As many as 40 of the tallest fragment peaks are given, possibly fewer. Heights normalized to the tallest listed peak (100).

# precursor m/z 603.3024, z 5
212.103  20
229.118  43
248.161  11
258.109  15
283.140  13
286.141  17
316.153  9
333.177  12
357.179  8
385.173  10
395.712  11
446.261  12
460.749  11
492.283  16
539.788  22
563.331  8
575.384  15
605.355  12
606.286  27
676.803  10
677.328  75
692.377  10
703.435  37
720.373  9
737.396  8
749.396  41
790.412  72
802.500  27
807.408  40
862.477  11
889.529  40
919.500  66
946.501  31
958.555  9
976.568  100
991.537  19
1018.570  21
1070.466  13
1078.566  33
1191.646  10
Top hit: VADALTNAVAHVDDM(ox)PNALSALSDLHAHK
P(correct): 90%
Formula: C128H206N38O44S
Precursor error: -0.5 ppm
Explained intensity: 19%
Backbone bonds with an ion: 10 of 28
Peak identities:
  286.141 b3
  357.179 b4
  460.749 y8^2
  539.788 y10^2
  605.355 y5
  720.373 y6
  737.396 y14^2
  807.408 y7
  991.537 y9
  1078.566 y10
  1191.646 y11
Apparently also in the isolation window: DLSSVQTLLTK/2 at m/z 602.84, with b2 229.118, y2 248.161, b3 316.153, y6 703.435, y7 802.500, y9 976.568

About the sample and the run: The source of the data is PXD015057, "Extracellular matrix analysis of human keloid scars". The sample is from Homo sapiens. The sample: material: dermis (de-epithelialized skin); extract: 0.5 M sodium chloride (loosely bound ECM fraction). The proteins were cleaved with trypsin. Mass spectrometer used: Q Exactive.